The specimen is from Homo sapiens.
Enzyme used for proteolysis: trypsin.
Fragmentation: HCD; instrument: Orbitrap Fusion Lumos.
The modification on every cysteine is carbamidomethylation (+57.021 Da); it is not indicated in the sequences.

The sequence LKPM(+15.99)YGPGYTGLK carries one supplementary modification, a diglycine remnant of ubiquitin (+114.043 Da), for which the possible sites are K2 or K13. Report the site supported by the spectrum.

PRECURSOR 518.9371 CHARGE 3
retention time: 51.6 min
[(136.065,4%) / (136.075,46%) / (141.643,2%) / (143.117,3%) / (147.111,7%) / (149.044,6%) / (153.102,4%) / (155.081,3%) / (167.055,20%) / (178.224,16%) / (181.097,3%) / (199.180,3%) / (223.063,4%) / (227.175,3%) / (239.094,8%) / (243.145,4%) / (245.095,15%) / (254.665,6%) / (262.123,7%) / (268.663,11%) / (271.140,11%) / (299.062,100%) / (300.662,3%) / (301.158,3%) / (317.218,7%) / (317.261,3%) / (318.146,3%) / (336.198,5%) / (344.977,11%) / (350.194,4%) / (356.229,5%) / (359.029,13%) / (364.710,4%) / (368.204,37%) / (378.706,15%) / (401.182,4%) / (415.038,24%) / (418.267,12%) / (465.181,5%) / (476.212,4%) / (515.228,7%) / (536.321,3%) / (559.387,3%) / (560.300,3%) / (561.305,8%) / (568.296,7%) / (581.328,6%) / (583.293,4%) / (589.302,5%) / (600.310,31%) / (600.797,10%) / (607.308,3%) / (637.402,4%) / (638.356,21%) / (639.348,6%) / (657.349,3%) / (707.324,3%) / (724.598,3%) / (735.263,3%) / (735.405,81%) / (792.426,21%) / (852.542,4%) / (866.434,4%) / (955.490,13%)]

The site is K2: LK(+114.04)PM(+15.99)YGPGYTGLK. It is K2, and not K13, that fits y7++ at 368.204, b4 at 600.310 and y7 at 735.405.

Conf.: 99%
Peaks accounted for:
147.111	y1
317.218	y3
418.267	y4
581.328	y5
638.356	y6
735.405	y7
368.204	y7++
792.426	y8
955.490	y9
356.229	b2
600.310	b4
300.662	b4++
536.321	b4-CH4SO
583.293	b4-NH3
155.081	int(GP)
245.095	int(PM(+15.99))
318.146	int(YGP)
465.181	int(PM(+15.99)YG)
476.212	int(PGYTG)
589.302	int(PGYTGL)
136.075	immonium Y